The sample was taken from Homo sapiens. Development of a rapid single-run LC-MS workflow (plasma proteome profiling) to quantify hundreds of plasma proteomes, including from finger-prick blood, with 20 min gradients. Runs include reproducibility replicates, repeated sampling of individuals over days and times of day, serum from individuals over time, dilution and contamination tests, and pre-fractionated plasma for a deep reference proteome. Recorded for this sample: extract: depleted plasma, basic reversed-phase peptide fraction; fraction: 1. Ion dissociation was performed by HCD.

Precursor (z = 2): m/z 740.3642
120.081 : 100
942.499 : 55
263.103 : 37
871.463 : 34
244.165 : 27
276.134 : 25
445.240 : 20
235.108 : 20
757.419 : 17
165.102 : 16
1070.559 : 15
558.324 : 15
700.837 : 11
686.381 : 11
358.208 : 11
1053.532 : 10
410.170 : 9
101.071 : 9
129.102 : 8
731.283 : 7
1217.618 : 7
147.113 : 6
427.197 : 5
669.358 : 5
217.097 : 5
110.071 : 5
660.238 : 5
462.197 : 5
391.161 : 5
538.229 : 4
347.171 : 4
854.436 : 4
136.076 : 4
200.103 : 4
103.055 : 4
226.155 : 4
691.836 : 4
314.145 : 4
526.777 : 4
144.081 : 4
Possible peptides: {"FDFQANAQLSNPK": 0.99}
Chemical formula: C66H98N18O21 | Calculated mass: 1478.7154 Da | Precursor error: -1.0 ppm | Bonds covered: 11 of 12 | From protein: Apolipoprotein B-100 (APOB, P04114) | Location: 2806-2818 | Observed mass: 1478.714 Da
Identified fragments: 147.113 [y_1+] | 244.165 [y_2+] | 358.208 [y_3+] | 445.240 [y_4+] | 558.324 [y_5+] | 686.381 [y_6+] | 757.419 [y_7+] | 871.463 [y_8+] | 942.499 [y_9+] | 1070.559 [y_10+] | 1217.618 [y_11+] | 263.103 [b_2+] | 410.170 [b_3+] | 538.229 [b_4+] | 129.102 [y_1-H2O+] | 226.155 [y_2-H2O+] | 669.358 [y_6-NH3+] | 854.436 [y_8-NH3+] | 1053.532 [y_10-NH3+] | 526.777 [y_10-H2O++] | 235.108 [a_2+] | 200.103 [internal QA] | 276.134 [internal FQ] | 314.145 [internal QAN] | 347.171 [internal FQA] | 391.161 [internal DFQ] | 462.197 [internal DFQA] | 101.071 [Imm-Q] | 120.081 [Imm-F]